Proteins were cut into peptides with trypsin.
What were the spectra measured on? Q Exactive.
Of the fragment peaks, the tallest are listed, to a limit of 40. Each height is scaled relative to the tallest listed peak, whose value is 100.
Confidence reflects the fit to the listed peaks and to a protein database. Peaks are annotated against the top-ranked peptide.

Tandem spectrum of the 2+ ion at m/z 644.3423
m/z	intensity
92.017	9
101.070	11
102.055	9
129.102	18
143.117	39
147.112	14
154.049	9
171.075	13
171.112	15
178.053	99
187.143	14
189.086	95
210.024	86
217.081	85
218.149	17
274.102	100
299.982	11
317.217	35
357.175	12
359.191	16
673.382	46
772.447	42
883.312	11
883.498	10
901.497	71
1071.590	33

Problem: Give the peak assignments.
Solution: 147.112: y1; 218.149: y2; 317.217: y3; 673.382: y6; 772.447: y7; 901.497: y8; 1071.590: y10; 217.081: b2; 274.102: b3; 129.102: y1-H2O; 189.086: a2; 143.117: int(GL-CO); 171.112: int(GL); 357.175: int(VEQ); 101.070: immonium Q; 102.055: immonium E

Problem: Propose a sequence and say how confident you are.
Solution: SEGLEVEQVVAK
Chance of being right: 99%

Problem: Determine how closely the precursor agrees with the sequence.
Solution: Against the calculated m/z of 644.3432, the error is -1.4 ppm.